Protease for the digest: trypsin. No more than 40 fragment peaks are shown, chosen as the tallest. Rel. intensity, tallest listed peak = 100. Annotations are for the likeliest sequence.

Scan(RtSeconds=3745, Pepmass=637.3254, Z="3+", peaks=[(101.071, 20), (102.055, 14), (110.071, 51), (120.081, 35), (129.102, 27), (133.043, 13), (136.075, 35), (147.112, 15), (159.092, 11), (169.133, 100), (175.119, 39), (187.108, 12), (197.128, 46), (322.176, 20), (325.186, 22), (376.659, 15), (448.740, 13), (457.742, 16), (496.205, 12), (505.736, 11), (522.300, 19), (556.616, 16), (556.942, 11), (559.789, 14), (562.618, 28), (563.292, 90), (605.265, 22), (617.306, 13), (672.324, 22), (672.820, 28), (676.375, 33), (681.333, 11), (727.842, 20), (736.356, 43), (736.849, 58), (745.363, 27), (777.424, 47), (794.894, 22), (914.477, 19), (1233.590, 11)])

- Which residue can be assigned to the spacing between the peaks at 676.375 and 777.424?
  Taking the difference yields 101.049, in agreement with threonine (T), residue mass 101.048.

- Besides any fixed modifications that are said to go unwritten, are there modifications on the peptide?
  Yes - cyclisation to pyroglutamate on the N-terminus.

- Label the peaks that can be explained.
  * 563.292 = y4+
* 736.849 = y12-NH3++
* 110.071 = imm(H)
* 777.424 = y6+
* 197.128 = a2+
* 736.356 = y12-H2O++
* 175.119 = y1+
* 136.075 = imm(Y)
* 120.081 = imm(F)
* 676.375 = y5+
* 562.618 = y14+++
* 672.820 = y11-NH3++
* 745.363 = y12++
* 325.186 = internal PVQ
* 672.324 = y11-H2O++
* 794.894 = y13++
* 101.071 = imm(Q)
* 322.176 = b3+
* 914.477 = y7+
* 457.742 = y7++
* 559.789 = y9++
* 448.740 = y7-H2O++
* 617.306 = y10++
* 681.333 = y11++
* 1233.590 = y10+

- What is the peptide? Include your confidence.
  (-17.03)-QLPVQQDGFHTLPYQR
Reliability: 0.99
Close rivals: none